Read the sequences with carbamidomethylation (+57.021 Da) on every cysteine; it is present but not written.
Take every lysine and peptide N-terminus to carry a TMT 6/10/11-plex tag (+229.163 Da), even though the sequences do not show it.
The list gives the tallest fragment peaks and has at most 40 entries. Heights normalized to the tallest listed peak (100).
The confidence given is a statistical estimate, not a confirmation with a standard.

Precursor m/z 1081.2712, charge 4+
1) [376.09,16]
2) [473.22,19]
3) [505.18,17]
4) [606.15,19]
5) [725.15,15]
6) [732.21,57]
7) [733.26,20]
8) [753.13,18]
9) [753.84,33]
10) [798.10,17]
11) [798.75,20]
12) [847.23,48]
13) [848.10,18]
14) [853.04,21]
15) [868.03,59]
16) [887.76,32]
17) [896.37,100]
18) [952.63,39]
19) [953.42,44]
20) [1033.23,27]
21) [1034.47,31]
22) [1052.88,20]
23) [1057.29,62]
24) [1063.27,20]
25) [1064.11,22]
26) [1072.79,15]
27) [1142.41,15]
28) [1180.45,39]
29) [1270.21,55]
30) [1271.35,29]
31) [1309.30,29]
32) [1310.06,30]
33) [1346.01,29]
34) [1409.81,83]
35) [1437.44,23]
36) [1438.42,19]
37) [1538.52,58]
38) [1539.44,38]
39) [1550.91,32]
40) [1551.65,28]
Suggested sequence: YEPIPFSASMNESTPTGITDHIAQGPEPNLEES(ph)PK
Estimated confidence: 85%
Theoretical neutral mass: 4321.0543 Da
Mass error: +0.3 ppm
Intensity explained: 26%
Cleavages seen: 8 of 34
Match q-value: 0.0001
Protein's organism: Mus musculus
Precursor neutral mass: 4321.056 Da
Fragment ions:
| m/z | ion |
|---|---|
| 376.09 | y1 |
| 473.22 | y2 |
| 732.21 | b4 |
| 733.26 | b4 isotope |
| 847.23 | y21(3+) |
| 853.04 | y13(2+) |
| 1142.41 | y18(2+) |
| 1270.21 | y21(2+) |
| 1310.06 | b22(2+) |
| 1550.91 | b27(2+) |
| 1551.65 | y26(2+) |

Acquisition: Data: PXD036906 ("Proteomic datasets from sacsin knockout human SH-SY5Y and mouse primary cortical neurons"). This one is from Mus musculus. Protease: trypsin. Fragmentation was done with CID. Fragments were measured at unit resolution, so match them within 0.5 m/z.